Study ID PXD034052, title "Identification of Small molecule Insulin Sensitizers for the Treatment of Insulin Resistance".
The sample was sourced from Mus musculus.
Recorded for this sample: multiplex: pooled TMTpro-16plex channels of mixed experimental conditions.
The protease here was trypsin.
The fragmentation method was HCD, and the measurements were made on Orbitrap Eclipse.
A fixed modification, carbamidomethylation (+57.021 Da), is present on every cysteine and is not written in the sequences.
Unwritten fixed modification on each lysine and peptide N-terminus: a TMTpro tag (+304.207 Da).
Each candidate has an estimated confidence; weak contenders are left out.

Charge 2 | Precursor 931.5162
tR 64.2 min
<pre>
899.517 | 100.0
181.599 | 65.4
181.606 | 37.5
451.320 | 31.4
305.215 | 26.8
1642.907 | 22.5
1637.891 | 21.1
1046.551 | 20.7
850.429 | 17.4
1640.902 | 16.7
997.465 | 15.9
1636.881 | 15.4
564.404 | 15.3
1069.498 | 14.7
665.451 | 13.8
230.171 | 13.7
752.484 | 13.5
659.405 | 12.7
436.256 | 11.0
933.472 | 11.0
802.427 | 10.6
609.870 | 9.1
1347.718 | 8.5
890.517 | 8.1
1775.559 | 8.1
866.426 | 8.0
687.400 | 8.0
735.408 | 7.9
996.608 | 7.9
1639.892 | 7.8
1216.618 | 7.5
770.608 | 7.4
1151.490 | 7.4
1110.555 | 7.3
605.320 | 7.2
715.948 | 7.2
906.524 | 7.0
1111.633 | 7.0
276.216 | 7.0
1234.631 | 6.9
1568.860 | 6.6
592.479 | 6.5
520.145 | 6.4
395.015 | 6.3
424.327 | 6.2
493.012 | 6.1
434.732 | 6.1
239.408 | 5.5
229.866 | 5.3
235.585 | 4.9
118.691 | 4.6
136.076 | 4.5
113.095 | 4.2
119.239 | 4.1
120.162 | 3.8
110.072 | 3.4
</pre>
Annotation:
451.320 → y1 +K
564.404 → y2 +L
665.451 → y3 +T
752.484 → y4 +S
436.256 → b1 +M
735.408 → b4 +ALD
850.429 → b5 +D
997.465 → b6 +M(ox)
1110.555 → b7 +I
933.472 → b6-CH4SO
1046.551 → b7-CH4SO
1234.631 → b9-CH4SO
1347.718 → b10-CH4SO
899.517 → prec-CH4SO²⁺
305.215 → intact tag
Interpretation: MALDDM(ox)ISTLK - tentative; alternatively M(ox)ALDDMISTLK - tentative
The peaks do not settle the modification site.